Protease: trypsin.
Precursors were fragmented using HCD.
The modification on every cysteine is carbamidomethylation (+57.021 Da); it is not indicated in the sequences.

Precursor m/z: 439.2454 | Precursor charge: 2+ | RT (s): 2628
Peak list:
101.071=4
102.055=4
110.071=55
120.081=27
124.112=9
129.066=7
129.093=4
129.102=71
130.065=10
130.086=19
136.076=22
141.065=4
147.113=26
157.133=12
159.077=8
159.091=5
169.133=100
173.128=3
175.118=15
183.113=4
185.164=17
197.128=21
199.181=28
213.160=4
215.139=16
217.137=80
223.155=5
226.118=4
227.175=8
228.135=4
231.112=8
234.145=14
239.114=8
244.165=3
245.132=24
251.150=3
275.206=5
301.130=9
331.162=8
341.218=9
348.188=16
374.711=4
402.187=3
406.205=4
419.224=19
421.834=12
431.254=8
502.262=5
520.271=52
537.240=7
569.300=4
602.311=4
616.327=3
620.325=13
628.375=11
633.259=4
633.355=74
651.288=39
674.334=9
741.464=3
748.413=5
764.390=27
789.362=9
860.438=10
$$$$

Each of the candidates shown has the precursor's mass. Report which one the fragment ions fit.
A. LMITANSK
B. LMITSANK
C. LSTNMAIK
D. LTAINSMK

Select A (LMITANSK).

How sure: 99%
Peak identities:
a2: 217.137
y6: 633.355
y1-H2O: 129.102
y5: 520.271
y7: 764.390
y1: 147.113
b2: 245.132
y4: 419.224
y1-NH3: 130.086
y3: 348.188
y2: 234.145
y3-NH3: 331.162
y5-H2O: 502.262
y6-NH3: 616.327